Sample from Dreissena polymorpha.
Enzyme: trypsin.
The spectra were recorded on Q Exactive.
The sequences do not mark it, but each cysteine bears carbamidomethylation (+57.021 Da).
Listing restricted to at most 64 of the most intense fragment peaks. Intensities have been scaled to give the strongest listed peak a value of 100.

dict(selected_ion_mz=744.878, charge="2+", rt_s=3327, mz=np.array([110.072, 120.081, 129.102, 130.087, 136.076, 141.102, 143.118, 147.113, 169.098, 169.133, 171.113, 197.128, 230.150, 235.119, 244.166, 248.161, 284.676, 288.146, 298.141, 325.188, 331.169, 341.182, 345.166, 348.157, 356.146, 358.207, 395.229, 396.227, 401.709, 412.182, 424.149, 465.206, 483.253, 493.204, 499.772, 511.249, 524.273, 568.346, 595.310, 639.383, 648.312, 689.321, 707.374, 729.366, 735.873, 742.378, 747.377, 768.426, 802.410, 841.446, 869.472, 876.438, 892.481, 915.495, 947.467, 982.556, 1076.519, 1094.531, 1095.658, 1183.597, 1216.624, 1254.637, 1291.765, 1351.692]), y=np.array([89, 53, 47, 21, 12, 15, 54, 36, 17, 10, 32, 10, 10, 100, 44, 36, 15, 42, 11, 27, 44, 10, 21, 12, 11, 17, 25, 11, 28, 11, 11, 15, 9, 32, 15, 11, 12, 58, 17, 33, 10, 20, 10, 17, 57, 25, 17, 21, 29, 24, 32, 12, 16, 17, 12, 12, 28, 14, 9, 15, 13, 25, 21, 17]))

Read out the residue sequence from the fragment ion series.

The 2+ precursor at m/z 744.878 corresponds to a neutral mass of 1487.741 Da.

y-ion series, C-terminus onward, starting at 19.018 (water plus a proton):
y1 147.113: +128.095 = K
y2 248.161: +101.048 = T
y3 395.229: +147.068 = F
y4 524.273: +129.044 = E
y5 595.310: +71.037 = A
y6 742.378: +147.068 = F
y7 841.446: +99.068 = V
y? 1183.597: +342.151 = residues not identified by this step
y? 1254.637: +71.040 = A
y? 1351.692: +97.055 = P
Remainder from the last y ion to MH+: 137.06 = H

b series | from N-terminus | start H+ (1.007):
b2 235.119: +234.112 = a gap, perhaps A + Y, or F + S, or H + P
b? 648.312: +413.193 = residues not identified by this step
b? 747.377: +99.065 = V
b? 1094.531: +347.154 = residues not identified by this step
Difference between MH+ less water and the last b ion: 376.21 = residues not identified by this step

Combined: HPA[342.151 Da]VFAEFTK. These steps give only the mass of each gap.

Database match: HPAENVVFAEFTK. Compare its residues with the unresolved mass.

The gap of 342.151 is ENV, calculated 342.154.
Its calculated mass is 1487.741 Da, and the precursor gives 1487.741.

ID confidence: 0.99
Peaks accounted for: {"147.113": "y1", "248.161": "y2", "395.229": "y3", "524.273": "y4", "595.310": "y5", "742.378": "y6", "841.446": "y7", "1183.597": "y10", "1254.637": "y11", "1351.692": "y12", "235.119": "b2", "648.312": "b6", "747.377": "b7", "1094.531": "b10", "129.102": "y1-H2O", "130.087": "y1-NH3", "230.150": "y2-H2O", "288.146": "b3-H2O", "729.366": "b7-H2O", "876.438": "b8-H2O", "947.467": "b9-H2O", "1076.519": "b10-H2O", "735.873": "prec-H2O 2+", "141.102": "int(PA-CO)", "169.098": "int(PA)", "298.141": "int(PAE)", "348.157": "int(FAE)", "412.182": "int(PAEN)", "511.249": "int(PAENV)", "110.072": "imm. H", "120.081": "imm. F"}